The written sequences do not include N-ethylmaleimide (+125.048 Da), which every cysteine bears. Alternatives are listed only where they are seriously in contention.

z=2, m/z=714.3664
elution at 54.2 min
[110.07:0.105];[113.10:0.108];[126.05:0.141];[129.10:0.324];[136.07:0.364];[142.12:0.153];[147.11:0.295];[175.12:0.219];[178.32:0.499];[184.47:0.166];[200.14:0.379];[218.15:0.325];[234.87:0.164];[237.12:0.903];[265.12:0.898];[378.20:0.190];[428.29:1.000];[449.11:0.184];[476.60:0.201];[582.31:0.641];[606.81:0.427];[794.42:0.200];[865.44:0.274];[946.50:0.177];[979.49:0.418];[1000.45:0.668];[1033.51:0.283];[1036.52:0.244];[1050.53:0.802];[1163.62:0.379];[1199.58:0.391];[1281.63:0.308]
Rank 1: TYIANANHDPLAK - 99%
Mods: none
Mass error: -1.6 ppm
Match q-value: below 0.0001
Neutral mass: 1426.718 Da
Matched peaks: 147.11 y1 +K | 218.15 y2 +A | 428.29 y4 +PL | 794.42 y7 +NHD | 865.44 y8 +A | 979.49 y9 +N | 1050.53 y10 +A | 1163.62 y11 +I | 582.31 y11(2+) | 265.12 b2 +TY | 378.20 b3 +I | 1000.45 b9 | 1281.63 b12 +PLA | 129.10 y1-18 | 200.14 y2-18 | 1033.51 y10-17 | 237.12 a2 | 110.07 imm H | 136.07 imm Y

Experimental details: The study covers Yarrowia lipolytica and Rhodotorula toruloides. Recorded for this sample: strain: IFO0880; material: cells; method: label-free data-dependent acquisition, Orbitrap Fusion Lumos. Digestion enzyme: trypsin. MS2 fragmentation method: HCD.